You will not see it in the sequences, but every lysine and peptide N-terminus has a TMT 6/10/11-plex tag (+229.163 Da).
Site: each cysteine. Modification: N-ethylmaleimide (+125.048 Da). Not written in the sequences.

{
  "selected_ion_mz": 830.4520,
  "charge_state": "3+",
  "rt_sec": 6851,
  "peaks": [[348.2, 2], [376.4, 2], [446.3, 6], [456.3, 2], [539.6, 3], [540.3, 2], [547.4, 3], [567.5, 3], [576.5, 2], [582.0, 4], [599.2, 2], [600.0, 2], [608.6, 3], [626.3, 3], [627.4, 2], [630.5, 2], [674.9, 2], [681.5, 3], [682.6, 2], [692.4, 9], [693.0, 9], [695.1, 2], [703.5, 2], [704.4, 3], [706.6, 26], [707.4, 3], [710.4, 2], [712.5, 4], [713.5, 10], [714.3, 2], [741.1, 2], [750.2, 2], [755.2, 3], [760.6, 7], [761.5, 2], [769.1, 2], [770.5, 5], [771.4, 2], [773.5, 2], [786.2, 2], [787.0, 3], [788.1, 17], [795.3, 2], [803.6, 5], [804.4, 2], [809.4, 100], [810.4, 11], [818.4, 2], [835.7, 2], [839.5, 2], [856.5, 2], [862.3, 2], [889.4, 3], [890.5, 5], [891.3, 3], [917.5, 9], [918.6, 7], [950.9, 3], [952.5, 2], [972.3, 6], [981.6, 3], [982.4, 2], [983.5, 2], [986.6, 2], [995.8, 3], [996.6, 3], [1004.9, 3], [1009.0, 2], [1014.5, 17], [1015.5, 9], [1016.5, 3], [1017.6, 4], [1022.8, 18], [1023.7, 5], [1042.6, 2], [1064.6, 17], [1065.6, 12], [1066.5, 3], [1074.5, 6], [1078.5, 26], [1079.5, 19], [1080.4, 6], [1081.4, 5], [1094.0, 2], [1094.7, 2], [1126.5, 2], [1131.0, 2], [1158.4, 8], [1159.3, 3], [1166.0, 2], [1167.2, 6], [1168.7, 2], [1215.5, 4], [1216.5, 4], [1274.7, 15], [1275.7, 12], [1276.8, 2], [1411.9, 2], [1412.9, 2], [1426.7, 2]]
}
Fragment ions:
| m/z | ion |
|---|---|
| 1078.5 | y9 |
| 1215.5 | y10 |
| 787.0 | y13++ |
| 1017.6 | y18++ |
| 456.3 | b2 |
| 626.3 | b4 |
| 770.5 | b6 |
| 917.5 | b7 |
| 1064.6 | b8 |
| 1274.7 | b10 |
| 1411.9 | b11 |
| 706.6 | b11++ |
| 713.5 | b5 or y12++ |
| 771.4 | b6 M+1 |
| 918.6 | b7 M+1 |
| 1065.6 | b8 M+1 |
| 1079.5 | y9 M+1 |
| 1216.5 | y10 M+1 |
| 1275.7 | b10 M+1 |
Peptide: LLGLSGFFPLHPMM(+15.99)ITNAER
Confidence: possible, 55%
Competing matches: LLGLSGFFPLHPM(+15.99)MITNAER (possible, 45%)
Too few site-determining ions to place the modification firmly.
Protein: Small ribosomal subunit protein bS16m (Mrps16, Q9CPX7); Position in protein: 90-109; Organism: Mus musculus

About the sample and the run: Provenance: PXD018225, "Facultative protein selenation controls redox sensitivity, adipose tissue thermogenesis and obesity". This one is from Mus musculus. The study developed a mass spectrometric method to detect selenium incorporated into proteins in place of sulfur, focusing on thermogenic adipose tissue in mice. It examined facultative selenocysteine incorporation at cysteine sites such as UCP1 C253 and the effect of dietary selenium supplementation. Peptides were produced with trypsin as the protease. These are CID spectra acquired on LTQ Orbitrap Velos. Fragment masses are of low resolution, good to about 0.5 m/z.